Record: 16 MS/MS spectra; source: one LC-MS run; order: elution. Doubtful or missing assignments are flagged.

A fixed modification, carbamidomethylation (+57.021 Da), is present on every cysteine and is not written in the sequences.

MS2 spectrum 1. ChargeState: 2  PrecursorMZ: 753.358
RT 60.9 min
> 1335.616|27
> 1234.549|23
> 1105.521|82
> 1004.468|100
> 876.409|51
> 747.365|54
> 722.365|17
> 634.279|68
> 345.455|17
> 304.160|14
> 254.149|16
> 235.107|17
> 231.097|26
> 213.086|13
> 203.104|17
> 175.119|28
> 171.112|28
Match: AVTETGAELSNEER
Estimated confidence: high
Lower-ranked matches: none found
Elemental formula: C60H100N18O27; Bond coverage: 9 of 13
Fragment ions: 171.112 b2 | 175.119 y1 | 203.104 int. TE-CO | 213.086 int. TE-H2O | 231.097 int. TE | 254.149 b3-H2O | 304.160 y2 | 634.279 y5 | 747.365 y6 | 876.409 y7 | 1004.468 y9 | 1105.521 y10 | 1234.549 y11 | 1335.616 y12

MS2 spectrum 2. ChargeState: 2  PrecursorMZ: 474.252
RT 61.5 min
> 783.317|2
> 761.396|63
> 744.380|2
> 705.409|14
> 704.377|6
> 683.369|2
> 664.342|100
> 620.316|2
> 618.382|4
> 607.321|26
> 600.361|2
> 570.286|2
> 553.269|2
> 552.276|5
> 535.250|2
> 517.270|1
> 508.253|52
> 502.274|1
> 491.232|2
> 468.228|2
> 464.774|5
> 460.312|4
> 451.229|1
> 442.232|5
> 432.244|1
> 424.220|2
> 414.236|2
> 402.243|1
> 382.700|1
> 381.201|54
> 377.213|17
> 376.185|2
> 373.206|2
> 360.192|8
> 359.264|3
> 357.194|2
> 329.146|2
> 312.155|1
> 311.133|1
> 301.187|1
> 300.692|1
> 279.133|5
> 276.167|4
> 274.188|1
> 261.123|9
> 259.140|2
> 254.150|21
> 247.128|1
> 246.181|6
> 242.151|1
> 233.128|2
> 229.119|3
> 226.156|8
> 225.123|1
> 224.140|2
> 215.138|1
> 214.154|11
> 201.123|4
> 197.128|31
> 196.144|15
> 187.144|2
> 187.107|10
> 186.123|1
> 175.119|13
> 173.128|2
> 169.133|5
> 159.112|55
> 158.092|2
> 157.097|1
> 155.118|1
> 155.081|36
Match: SVPGVMTTR
Estimated confidence: high
Lower-ranked matches: none found
Elemental formula: C39H70N12O13S; Bond coverage: 7 of 8
Fragment ions: 155.081 int. PG | 157.097 int. GV | 158.092 y1-NH3 | 159.112 a2 | 169.133 int. VP-CO | 175.119 y1 | 187.107 b2 | 197.128 int. VP | 254.150 int. VPG | 259.140 y2-NH3 | 276.167 y2 | 377.213 y3 | 381.201 y7²⁺ | 491.232 y4-NH3 | 508.253 y4 | 607.321 y5 | 664.342 y6 | 761.396 y7

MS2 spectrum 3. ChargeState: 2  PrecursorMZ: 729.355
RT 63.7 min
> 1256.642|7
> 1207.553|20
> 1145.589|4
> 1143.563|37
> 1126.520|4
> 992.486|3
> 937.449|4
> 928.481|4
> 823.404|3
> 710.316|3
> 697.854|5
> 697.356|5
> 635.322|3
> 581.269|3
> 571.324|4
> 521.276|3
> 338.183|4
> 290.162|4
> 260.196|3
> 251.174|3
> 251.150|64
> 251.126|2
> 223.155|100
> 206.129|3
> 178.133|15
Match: HISQDELNNM[Oxidation]LK
Estimated confidence: high
Lower-ranked matches: none found
Elemental formula: C60H100N18O22S; Bond coverage: 8 of 11
Fragment ions: 223.155 a2 | 251.150 b2 | 260.196 y2 | 338.183 b3 | 521.276 y4 | 571.324 y5-CH4SO | 581.269 b5 | 635.322 y5 | 697.356 parent-CH4SO²⁺ | 697.854 parent-CH4SO²⁺ M+1 | 710.316 b6 | 823.404 b7 | 928.481 y8-CH4SO | 937.449 b8 | 992.486 y8 | 1143.563 y10-CH4SO | 1207.553 y10

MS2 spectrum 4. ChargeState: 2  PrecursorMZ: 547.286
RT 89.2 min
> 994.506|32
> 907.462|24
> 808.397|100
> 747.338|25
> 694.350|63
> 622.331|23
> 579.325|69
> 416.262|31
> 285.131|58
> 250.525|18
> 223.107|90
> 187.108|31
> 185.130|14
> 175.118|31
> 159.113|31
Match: VSVNDYALGR
Estimated confidence: high
Lower-ranked matches: none found
Elemental formula: C47H76N14O16; Bond coverage: 7 of 9
Fragment ions: 159.113 a2 | 175.118 y1 | 185.130 int. AL | 187.108 b2 | 416.262 y4 | 579.325 y5 | 694.350 y6 | 808.397 y7 | 907.462 y8 | 994.506 y9

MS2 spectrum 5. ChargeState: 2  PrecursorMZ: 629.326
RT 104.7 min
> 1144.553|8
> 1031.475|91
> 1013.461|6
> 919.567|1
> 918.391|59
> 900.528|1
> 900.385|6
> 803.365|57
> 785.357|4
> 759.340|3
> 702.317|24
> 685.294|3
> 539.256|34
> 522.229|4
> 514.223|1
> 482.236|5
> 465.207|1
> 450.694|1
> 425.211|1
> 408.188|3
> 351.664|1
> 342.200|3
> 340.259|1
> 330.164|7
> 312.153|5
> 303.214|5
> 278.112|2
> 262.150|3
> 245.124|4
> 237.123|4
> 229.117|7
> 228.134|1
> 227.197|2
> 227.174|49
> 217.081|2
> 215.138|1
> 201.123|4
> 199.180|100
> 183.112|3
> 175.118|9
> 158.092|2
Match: IIIDTYGGYSR
Estimated confidence: high
Lower-ranked matches: none found
Elemental formula: C57H88N14O18; Bond coverage: 10 of 10
Fragment ions: 158.092 y1-NH3 | 175.118 y1 | 199.180 a2 | 201.123 int. ID-CO | 217.081 int. DT | 227.174 b2 | 229.117 int. ID | 245.124 y2-NH3 | 262.150 y2 | 278.112 int. YGG | 312.153 int. IDT-H2O | 330.164 int. IDT | 340.259 b3 | 342.200 int. IID | 351.664 y6²⁺ | 408.188 y3-NH3 | 425.211 y3 | 450.694 y8-H2O²⁺ | 465.207 y4-NH3 | 482.236 y4 | 522.229 y5-NH3 | 539.256 y5 | 685.294 y6-NH3 | 702.317 y6 | 785.357 y7-H2O | 803.365 y7 | 900.385 y8-H2O | 918.391 y8 | 1013.461 y9-H2O | 1031.475 y9 | 1144.553 y10

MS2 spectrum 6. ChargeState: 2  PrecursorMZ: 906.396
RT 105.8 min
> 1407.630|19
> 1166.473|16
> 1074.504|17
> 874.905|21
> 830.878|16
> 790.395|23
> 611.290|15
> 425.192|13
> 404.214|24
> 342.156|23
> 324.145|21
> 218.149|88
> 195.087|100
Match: HGFTSVMM[Oxidation]DGSLEADAK
Estimated confidence: low
Lower-ranked matches: HGFTSVM[Oxidation]MDGSLEADAK - low
Too few site-determining ions to place the modification firmly.
Fragment ions (first sequence): 195.087 b2 | 218.149 y2 | 324.145 b3-H2O | 342.156 b3 | 404.214 y4 | 425.192 b4-H2O | 611.290 b6-H2O | 790.395 y8

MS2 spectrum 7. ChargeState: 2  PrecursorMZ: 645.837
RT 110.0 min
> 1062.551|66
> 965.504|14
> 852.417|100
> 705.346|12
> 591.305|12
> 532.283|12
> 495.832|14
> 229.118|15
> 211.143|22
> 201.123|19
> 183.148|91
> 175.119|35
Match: VEPIFNSSIER
Estimated confidence: high
Lower-ranked matches: none found
Elemental formula: C57H91N15O19; Bond coverage: 6 of 10
Fragment ions: 175.119 y1 | 183.148 int. PI-CO | 201.123 a2 | 211.143 int. PI | 229.118 b2 | 591.305 y5 | 705.346 y6 | 852.417 y7 | 965.504 y8 | 1062.551 y9

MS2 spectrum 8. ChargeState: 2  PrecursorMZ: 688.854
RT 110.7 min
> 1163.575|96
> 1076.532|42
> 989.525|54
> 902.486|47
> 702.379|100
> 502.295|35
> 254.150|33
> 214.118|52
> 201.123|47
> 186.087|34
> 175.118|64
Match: VNSSSSLAEVIDR
Estimated confidence: high
Lower-ranked matches: none found
Elemental formula: C56H97N17O23; Bond coverage: 7 of 12
Fragment ions: 175.118 y1 | 201.123 int. SL | 214.118 b2 | 502.295 y4 | 702.379 y6 | 902.486 y8 | 989.525 y9 | 1076.532 y10 | 1163.575 y11

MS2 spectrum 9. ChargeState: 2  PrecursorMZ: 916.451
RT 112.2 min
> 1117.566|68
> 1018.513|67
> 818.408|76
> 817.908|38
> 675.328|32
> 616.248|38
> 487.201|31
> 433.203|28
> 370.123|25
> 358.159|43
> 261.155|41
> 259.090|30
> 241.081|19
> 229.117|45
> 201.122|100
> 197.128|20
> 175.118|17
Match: DLEEEVVSQKIEGDNK
Estimated confidence: high
Lower-ranked matches: none found
Elemental formula: C76H126N20O32; Bond coverage: 8 of 15
Fragment ions: 201.122 a2 | 229.117 b2 | 241.081 int. EE-H2O | 259.090 int. EE | 261.155 y2 | 358.159 b3 | 433.203 y4 | 487.201 b4 | 616.248 b5 | 675.328 y6 | 1018.513 y9

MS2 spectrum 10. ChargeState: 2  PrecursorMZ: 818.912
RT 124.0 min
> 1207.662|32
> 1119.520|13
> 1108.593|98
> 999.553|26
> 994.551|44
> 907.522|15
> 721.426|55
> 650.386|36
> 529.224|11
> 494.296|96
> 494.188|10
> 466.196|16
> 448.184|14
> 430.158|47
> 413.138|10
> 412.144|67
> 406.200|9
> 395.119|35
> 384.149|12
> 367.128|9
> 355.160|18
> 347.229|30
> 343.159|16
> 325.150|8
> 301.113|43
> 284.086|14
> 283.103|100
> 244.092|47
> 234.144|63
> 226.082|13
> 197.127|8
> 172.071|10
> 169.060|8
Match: EGNEVNSSVAGVFISK
Estimated confidence: high
Lower-ranked matches: none found
Elemental formula: C70H113N19O26; Bond coverage: 10 of 15
Fragment ions: 169.060 b2-H2O | 172.071 int. GN | 226.082 int. NE-H2O | 234.144 y2 | 244.092 int. NE | 283.103 b3-H2O | 284.086 b3-NH3 | 301.113 b3 | 325.150 int. NEV-H2O | 343.159 int. NEV | 347.229 y3 | 412.144 b4-H2O | 430.158 b4 | 494.296 y4 | 529.224 b5 | 650.386 y6 | 721.426 y7 | 907.522 y9 | 994.551 y10 | 1108.593 y11 | 1207.662 y12

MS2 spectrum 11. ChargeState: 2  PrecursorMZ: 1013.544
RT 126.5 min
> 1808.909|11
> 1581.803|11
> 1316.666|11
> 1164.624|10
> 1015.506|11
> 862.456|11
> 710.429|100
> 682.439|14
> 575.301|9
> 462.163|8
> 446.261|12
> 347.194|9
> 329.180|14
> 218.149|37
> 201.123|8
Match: RQLQAIPELDSTVEVEAK
Estimated confidence: fairly high
Lower-ranked matches: none found
Elemental formula: C87H148N24O31; Bond coverage: 6 of 17
Fragment ions: 201.123 y2-NH3 | 218.149 y2 | 329.180 y3-H2O | 347.194 y3 | 446.261 y4 | 575.301 y5 | 710.429 b6 | 862.456 y8 | 1164.624 b10 | 1316.666 y12 | 1808.909 b16

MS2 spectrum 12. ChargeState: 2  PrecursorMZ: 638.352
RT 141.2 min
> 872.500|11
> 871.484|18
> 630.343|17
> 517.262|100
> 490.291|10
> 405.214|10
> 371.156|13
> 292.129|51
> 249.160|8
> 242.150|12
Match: GAYLLQLPGTDK
Estimated confidence: fairly high
Lower-ranked matches: none found
Elemental formula: C58H94N14O18; Bond coverage: 4 of 11
Fragment ions: 242.150 int. LQ | 292.129 b3 | 371.156 int. PGTD | 405.214 b4 | 517.262 y5 | 630.343 y6 | 871.484 y8

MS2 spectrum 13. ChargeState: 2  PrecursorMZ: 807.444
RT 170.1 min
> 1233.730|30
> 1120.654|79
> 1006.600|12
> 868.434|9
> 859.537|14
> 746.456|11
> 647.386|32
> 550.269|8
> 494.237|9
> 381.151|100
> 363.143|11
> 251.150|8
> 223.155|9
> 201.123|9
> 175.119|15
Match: DQHINFIVPIYVR
Estimated confidence: high
Lower-ranked matches: none found
Elemental formula: C76H116N20O19; Bond coverage: 7 of 12
Fragment ions: 175.119 y1 | 223.155 int. HI-CO | 251.150 int. HI | 363.143 b3-H2O | 381.151 b3 | 494.237 b4 | 647.386 y5 | 746.456 y6 | 859.537 y7 | 868.434 b7 | 1006.600 y8 | 1120.654 y9 | 1233.730 y10

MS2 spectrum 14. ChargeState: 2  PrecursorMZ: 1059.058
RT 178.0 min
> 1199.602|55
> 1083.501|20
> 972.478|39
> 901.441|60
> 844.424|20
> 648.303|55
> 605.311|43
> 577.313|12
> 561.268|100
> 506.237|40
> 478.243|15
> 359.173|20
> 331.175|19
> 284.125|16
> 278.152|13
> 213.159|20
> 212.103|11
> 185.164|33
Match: VLTPGGFFVVQAGPVSPGEMK
Estimated confidence: fairly high
Lower-ranked matches: none found
Elemental formula: C98H153N23O27S; Bond coverage: 8 of 20
Fragment ions: 185.164 a2 | 212.103 int. PGG | 213.159 b2 | 278.152 y2 | 284.125 int. PGE | 359.173 int. PGGF | 506.237 int. PGGFF | 561.268 y5 | 648.303 y6 | 844.424 y8 | 901.441 y9 | 972.478 y10 | 1083.501 y11-NH3 | 1199.602 y12

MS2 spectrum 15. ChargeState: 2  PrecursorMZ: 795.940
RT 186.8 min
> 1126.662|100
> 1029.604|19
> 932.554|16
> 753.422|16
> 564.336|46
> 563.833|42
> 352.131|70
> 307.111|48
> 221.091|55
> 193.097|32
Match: GYMIPPGLAFVAVGAK
Estimated confidence: fairly high
Lower-ranked matches: none found
Elemental formula: C76H119N17O18S; Bond coverage: 5 of 15
Fragment ions: 193.097 a2 | 221.091 b2 | 352.131 b3 | 563.833 y12²⁺ | 564.336 y12²⁺ M+1 | 932.554 y10 | 1029.604 y11 | 1126.662 y12

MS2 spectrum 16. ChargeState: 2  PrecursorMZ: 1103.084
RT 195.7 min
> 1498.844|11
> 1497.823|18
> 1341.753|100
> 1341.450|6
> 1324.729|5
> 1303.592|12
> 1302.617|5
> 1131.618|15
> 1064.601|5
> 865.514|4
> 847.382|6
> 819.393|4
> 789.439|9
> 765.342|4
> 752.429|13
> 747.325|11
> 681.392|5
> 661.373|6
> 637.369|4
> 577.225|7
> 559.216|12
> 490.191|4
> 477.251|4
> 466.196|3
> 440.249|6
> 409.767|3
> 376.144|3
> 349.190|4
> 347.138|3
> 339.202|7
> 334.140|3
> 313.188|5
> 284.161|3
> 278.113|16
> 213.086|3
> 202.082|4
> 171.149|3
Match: ETYNSLGVPIAATVQAIQAMK
Estimated confidence: fairly high
Lower-ranked matches: none found
Elemental formula: C97H161N25O31S; Bond coverage: 8 of 20
Fragment ions: 202.082 int. NS | 213.086 b2-H2O | 278.113 int. YN | 313.188 int. QAI | 349.190 y3 | 376.144 b3-H2O | 466.196 int. TYNS | 477.251 y4 | 490.191 b4-H2O | 577.225 b5-H2O | 661.373 y6 | 747.325 b7-H2O | 765.342 b7 | 789.439 y7 | 847.382 b8-NH3 | 1131.618 y11 | 1324.729 y13-NH3 | 1341.753 y13 | 1497.823 y15

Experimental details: Hand-picked colonies rinsed in filtered seawater, collected on 0.2 µm filters and flash frozen; SDS protein extraction, tube-gel trypsin digestion; 4 h C18 nanoLC gradient on a Q Exactive HF, MS1 m/z 380-1280, data-dependent acquisition. Experimental condition: organism: Trichodesmium; material: colonies of mixed morphology; setting: open ocean surface, subtropical Atlantic; extract: SDS protein extract, tryptic digest. Protease used: trypsin. Mass spectrometer: Q Exactive HF.